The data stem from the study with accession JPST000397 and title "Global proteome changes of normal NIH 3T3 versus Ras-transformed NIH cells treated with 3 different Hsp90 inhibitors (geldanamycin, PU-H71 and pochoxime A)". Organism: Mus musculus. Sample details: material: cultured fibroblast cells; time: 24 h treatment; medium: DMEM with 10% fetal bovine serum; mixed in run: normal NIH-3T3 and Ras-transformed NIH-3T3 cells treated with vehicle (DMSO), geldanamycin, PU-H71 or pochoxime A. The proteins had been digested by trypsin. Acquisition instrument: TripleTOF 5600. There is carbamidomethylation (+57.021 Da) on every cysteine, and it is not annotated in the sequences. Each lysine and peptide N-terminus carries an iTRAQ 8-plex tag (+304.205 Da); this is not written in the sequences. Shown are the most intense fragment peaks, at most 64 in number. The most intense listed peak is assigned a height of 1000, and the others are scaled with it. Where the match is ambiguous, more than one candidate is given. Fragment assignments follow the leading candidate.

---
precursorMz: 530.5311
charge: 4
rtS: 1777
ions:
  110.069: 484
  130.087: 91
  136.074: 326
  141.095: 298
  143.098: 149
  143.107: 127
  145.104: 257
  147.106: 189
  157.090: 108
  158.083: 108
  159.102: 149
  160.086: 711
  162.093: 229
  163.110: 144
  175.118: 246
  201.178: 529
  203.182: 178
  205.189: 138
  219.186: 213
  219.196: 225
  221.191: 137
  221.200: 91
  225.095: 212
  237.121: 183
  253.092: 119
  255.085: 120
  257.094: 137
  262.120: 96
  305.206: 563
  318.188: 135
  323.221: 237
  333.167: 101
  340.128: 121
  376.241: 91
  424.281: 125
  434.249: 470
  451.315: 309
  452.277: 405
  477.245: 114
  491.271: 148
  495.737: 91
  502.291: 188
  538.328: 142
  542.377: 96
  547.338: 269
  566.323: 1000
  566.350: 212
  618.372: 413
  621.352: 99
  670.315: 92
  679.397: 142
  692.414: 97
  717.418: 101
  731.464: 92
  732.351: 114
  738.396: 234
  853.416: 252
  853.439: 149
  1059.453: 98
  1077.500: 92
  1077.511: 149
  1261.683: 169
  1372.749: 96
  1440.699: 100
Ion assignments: {"y1 +K": 451.315, "y2 +D": 566.350, "y4 +GD": 738.396, "y5 +D": 853.416, "y6^2 +H": 495.737, "y7 +S": 1077.511, "y9^2 +YV": 670.315, "y10 +T": 1440.699, "b1 +F": 452.277, "b2 +N": 566.323, "b3 +L": 679.397, "a1": 424.281, "a2": 538.328, "imm. H": 110.069, "imm. Y": 136.074}
Possible peptides:
- FNLTYVSHDGDDK	high, 90%
PTMs: only the fixed ones; Elemental formula: C80[13C]14H143N23[15N]2O30; Precursor error: +5.2 ppm; Bond coverage: 10 of 12; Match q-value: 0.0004; Protein: Threonine--tRNA ligase 1, cytoplasmic (Tars1, Q9D0R2); Stretches of unproven order: Y5-V6, G10-D11